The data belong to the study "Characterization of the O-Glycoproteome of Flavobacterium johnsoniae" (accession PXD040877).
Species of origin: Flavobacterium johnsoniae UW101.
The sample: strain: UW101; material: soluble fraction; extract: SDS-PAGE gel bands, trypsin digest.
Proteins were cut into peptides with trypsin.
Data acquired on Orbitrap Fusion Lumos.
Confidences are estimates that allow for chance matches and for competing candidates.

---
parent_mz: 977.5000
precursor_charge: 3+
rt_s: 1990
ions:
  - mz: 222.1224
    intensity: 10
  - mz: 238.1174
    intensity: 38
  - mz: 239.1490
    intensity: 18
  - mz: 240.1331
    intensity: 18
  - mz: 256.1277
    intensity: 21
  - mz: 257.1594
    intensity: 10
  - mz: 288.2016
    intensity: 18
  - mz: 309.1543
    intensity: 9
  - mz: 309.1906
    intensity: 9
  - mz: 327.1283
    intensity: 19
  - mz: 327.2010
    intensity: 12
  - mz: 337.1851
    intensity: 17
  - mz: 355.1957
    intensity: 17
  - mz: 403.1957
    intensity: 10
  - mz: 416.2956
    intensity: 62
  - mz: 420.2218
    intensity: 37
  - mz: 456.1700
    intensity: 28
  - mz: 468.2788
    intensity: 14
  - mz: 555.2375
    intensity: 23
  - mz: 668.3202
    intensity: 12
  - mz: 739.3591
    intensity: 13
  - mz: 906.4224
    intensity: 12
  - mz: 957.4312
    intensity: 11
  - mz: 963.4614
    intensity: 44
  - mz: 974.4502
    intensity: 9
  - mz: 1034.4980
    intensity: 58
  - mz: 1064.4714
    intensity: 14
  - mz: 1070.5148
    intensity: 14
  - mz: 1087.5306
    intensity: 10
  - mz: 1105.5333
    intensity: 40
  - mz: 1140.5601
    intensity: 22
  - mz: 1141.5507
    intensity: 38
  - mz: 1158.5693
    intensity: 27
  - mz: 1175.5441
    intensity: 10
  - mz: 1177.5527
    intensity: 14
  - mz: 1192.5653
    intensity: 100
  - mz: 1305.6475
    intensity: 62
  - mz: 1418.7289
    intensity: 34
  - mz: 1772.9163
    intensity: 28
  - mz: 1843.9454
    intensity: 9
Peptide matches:
1. QKYPNDEVIAPGTVIISAAGNC(+57.02)TDIRK (0.90)
Elemental formula: C126H208N36O42S
Calculated monoisotopic mass: 2929.4968 Da
Precursor error: -6.3 ppm
Share of listed intensity explained: 87%
Backbone bonds with an ion: 12 of 26
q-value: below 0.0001
Source protein: Phosphoribosylformylglycinamidine synthase (purL, A5FAQ1)
Neutral mass: 2929.478 Da
Fragment matches:
416.2956: y3
963.4614: y8
1034.4980: y9
1105.5333: y10
1192.5653: y11
1305.6475: y12
1418.7289: y13
1772.9163: y17
1843.9454: y18
257.1594: b2
420.2218: b3
974.4502: b8
1087.5306: b9
1158.5693: b10
1175.5441: y11-NH3
239.1490: b2-H2O
240.1331: b2-NH3
403.1957: b3-NH3
957.4312: b8-NH3
1070.5148: b9-NH3
1140.5601: b10-H2O
1141.5507: b10-NH3
238.1174: int PGT-H2O
256.1277: int PGT
327.1283: int PND
355.1957: int PGTV
456.1700: int PNDE
468.2788: int PGTVI
555.2375: int PNDEV
668.3202: int PNDEVI